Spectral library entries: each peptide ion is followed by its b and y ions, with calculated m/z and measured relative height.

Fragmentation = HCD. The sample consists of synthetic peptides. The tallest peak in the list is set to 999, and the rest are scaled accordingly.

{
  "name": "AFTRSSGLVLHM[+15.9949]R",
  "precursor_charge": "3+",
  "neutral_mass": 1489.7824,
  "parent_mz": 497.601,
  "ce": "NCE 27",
  "msms": [[175.119,220,"y1"],[219.113,130,"b2"],[230.110,208,"y3(2+)"],[286.652,294,"y4(2+)"],[322.154,82,"y2"],[336.187,200,"y5(2+)"],[392.729,126,"y6(2+)"],[410.719,105,"b8(2+)"],[459.213,410,"y3"],[464.755,48,"y8(2+)"],[476.262,999,"b4"],[516.795,54,"b10(2+)"],[572.297,535,"y4"],[585.325,56,"b11(2+)"],[636.846,366,"y11(2+)"],[671.366,288,"y5"],[707.347,254,"b7"],[710.380,70,"y12(2+)"],[784.450,105,"y6"],[820.431,863,"b8"],[919.500,387,"b9"],[1032.584,98,"b10"]]
}

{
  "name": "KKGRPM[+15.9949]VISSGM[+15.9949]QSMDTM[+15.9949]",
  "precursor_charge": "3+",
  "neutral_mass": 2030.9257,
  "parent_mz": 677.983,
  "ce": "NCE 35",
  "msms": [[129.102,321,"b2(2+)"],[166.053,999,"y1"],[257.197,37,"b2"],[267.101,467,"y2"],[382.128,91,"y3"],[407.242,31,"b7(2+)"],[463.784,96,"b8(2+)"],[470.320,56,"b4"],[507.300,37,"b9(2+)"],[513.168,17,"y4"],[550.816,35,"b10(2+)"],[579.327,299,"b11(2+)"],[652.844,140,"b12(2+)"],[716.874,72,"b13(2+)"],[760.390,53,"b14(2+)"],[825.910,46,"b15(2+)"],[883.423,66,"b16(2+)"],[926.560,50,"b8"],[933.947,17,"b17(2+)"],[1013.592,15,"b9"],[1157.646,45,"b11"]]
}

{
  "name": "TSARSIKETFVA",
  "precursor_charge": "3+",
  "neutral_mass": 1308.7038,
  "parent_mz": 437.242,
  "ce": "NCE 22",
  "msms": [[189.087,44,"b2"],[189.123,69,"y2"],[372.722,7,"b7(2+)"],[416.225,23,"b4"],[437.243,274,"b8(2+)"],[487.767,70,"b9(2+)"],[503.257,4,"b5"],[561.301,999,"b10(2+)"],[604.835,36,"y11(2+)"],[610.835,282,"b11(2+)"],[616.341,152,"b6"],[694.377,5,"y6"],[744.436,32,"b7"],[873.479,29,"b8"],[974.527,5,"b9"]]
}

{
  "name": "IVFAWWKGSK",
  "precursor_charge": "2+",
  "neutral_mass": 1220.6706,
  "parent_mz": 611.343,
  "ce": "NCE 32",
  "msms": [[147.113,58,"y1"],[213.160,562,"b2"],[234.145,22,"y2"],[291.166,141,"y3"],[360.228,159,"b3"],[396.214,88,"y6(2+)"],[419.261,220,"y4"],[431.265,63,"b4"],[431.732,92,"y7(2+)"],[505.266,421,"y8(2+)"],[554.801,136,"y9(2+)"],[605.341,332,"y5"],[617.345,7,"b5"],[791.420,516,"y6"],[862.457,450,"y7"],[988.540,7,"b8"],[1009.525,999,"y8"],[1108.594,95,"y9"]]
}

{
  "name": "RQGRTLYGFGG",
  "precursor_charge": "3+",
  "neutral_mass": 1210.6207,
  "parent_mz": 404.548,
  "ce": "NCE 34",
  "msms": [[133.061,531,"y2"],[249.648,51,"b4(2+)"],[280.129,14,"y3"],[285.167,8,"b2"],[300.172,60,"b5(2+)"],[342.188,14,"b3"],[356.714,85,"b6(2+)"],[438.246,118,"b7(2+)"],[464.238,6,"y9(2+)"],[466.757,999,"b8(2+)"],[498.290,5,"b4"],[540.291,115,"b9(2+)"],[568.802,69,"b10(2+)"],[599.337,5,"b5"],[712.421,7,"b6"],[870.447,3,"y8"],[932.506,40,"b8"]]
}

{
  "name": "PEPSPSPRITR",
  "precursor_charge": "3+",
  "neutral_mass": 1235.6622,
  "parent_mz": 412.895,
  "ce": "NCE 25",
  "msms": [[175.119,8,"y1"],[227.103,127,"b2"],[276.167,2,"y2"],[321.706,2,"y5(2+)"],[324.155,1,"b3"],[365.222,1,"y6(2+)"],[389.251,1,"y3"],[411.187,1,"b4"],[413.748,46,"y7(2+)"],[457.264,25,"y8(2+)"],[481.259,1,"b9(2+)"],[505.791,999,"y9(2+)"],[570.312,77,"y10(2+)"],[642.405,1,"y5"],[729.437,1,"y6"],[826.489,2,"y7"],[913.521,1,"y8"]]
}

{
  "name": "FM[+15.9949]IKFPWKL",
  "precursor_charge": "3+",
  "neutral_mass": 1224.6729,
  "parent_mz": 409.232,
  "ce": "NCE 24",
  "msms": [[132.102,133,"y1"],[260.197,249,"y2"],[268.649,54,"b4(2+)"],[272.168,633,"y4(2+)"],[295.111,470,"b2"],[342.183,232,"b5(2+)"],[345.702,133,"y5(2+)"],[390.709,47,"b6(2+)"],[408.195,212,"b3"],[409.750,165,"y6(2+)"],[446.276,199,"y3"],[466.292,607,"y7(2+)"],[536.290,235,"b4"],[539.810,638,"y8(2+)"],[543.329,999,"y4"],[547.796,24,"b8(2+)"],[683.359,188,"b5"],[690.397,282,"y5"],[818.492,122,"y6"],[966.491,54,"b7"]]
}

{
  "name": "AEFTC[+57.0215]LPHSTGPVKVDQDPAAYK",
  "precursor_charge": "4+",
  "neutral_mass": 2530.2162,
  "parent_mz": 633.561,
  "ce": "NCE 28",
  "msms": [[147.113,67,"y1"],[201.087,729,"b2"],[310.176,65,"y2"],[348.155,54,"b3"],[381.213,15,"y3"],[449.203,24,"b4"],[452.250,10,"y4"],[503.746,13,"y9(2+)"],[522.234,58,"b9(2+)"],[525.939,11,"y15(3+)"],[549.303,310,"y5"],[567.793,43,"y10(2+)"],[571.625,49,"y16(3+)"],[603.976,160,"y17(3+)"],[641.671,80,"y18(3+)"],[664.330,31,"y6"],[694.364,37,"y13(2+)"],[695.014,355,"y19(3+)"],[728.697,546,"y20(3+)"],[741.356,16,"b21(3+)"],[744.888,29,"y14(2+)"],[777.719,999,"y21(3+)"],[788.404,102,"y15(2+)"],[792.389,55,"y7"],[820.734,43,"y22(3+)"],[856.934,47,"y16(2+)"],[905.460,439,"y17(2+)"],[907.416,66,"y8"],[962.002,63,"y18(2+)"],[1006.484,79,"y9"],[1042.017,52,"y19(2+)"]]
}

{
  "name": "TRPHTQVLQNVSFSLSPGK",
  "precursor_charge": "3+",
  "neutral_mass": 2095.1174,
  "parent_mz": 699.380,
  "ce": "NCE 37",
  "msms": [[147.113,269,"y1"],[204.134,167,"y2"],[301.187,999,"y3"],[361.191,719,"b6(2+)"],[388.219,275,"y4"],[410.725,586,"b7(2+)"],[492.268,204,"b4"],[531.296,240,"b9(2+)"],[588.318,254,"b10(2+)"],[588.335,254,"y6"],[593.315,173,"b5"],[721.374,139,"b6"],[820.442,184,"b7"],[822.436,279,"y8"],[933.526,176,"b8"]]
}

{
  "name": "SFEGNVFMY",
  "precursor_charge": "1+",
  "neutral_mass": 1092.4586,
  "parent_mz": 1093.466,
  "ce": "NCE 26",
  "msms": [[182.081,8,"y1"],[235.108,60,"b2"],[313.122,79,"y2"],[364.150,95,"b3"],[421.172,46,"b4"],[460.190,80,"y3"],[535.215,259,"b5"],[559.258,33,"y4"],[634.283,999,"b6"],[673.301,16,"y5"],[781.352,361,"b7"],[859.365,45,"y7"],[912.392,239,"b8"]]
}